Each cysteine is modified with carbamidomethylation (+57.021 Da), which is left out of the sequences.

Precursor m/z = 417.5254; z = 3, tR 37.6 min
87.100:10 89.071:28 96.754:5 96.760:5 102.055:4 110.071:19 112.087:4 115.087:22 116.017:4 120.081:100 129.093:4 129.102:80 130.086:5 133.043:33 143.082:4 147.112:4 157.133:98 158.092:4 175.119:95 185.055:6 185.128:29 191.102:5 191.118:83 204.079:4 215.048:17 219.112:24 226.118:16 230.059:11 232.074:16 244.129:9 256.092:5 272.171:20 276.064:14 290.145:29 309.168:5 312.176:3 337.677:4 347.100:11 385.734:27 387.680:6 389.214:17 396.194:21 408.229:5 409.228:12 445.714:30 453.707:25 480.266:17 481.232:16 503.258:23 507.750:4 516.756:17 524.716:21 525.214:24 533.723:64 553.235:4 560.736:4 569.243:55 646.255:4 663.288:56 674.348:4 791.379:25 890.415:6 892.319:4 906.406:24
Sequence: LACDKCNVDR (near certain, 99%)
Modified residues: only the fixed ones | Monoisotopic mass: 1249.5543 Da | Error: +0.0 ppm | Explained intensity: 53% | Bond coverage: 9 of 9 | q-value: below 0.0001 | Order not fixed by the main ion series: none
Assigned peaks: Imm-R-NH3 (112.087) | Imm-C(cam) (133.043) | a2+ (157.133) | y1-NH3+ (158.092) | y1+ (175.119) | b2+ (185.128) | int(AC-CO) (204.079) | int(AC) (232.074) | int(DK) (244.129) | int(CD) (276.064) | y2+ (290.145) | int(ACD) (347.100) | y6-NH3++ (387.680) | y3+ (389.214) | y6++ (396.194) | y7++ (453.707) | y4+ (503.258) | y8-H2O++ (524.716) | y8-NH3++ (525.214) | y8++ (533.723) | y9++ (569.243) | y5-NH3+ (646.255) | y5+ (663.288) | y6+ (791.379) | y7+ (906.406)

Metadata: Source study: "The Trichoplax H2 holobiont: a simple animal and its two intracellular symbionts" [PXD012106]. Organism: Trichoplax sp. H2. Experimental condition: material: whole animals. Enzyme used for proteolysis: trypsin. Instrument: Q Exactive; fragmentation: HCD.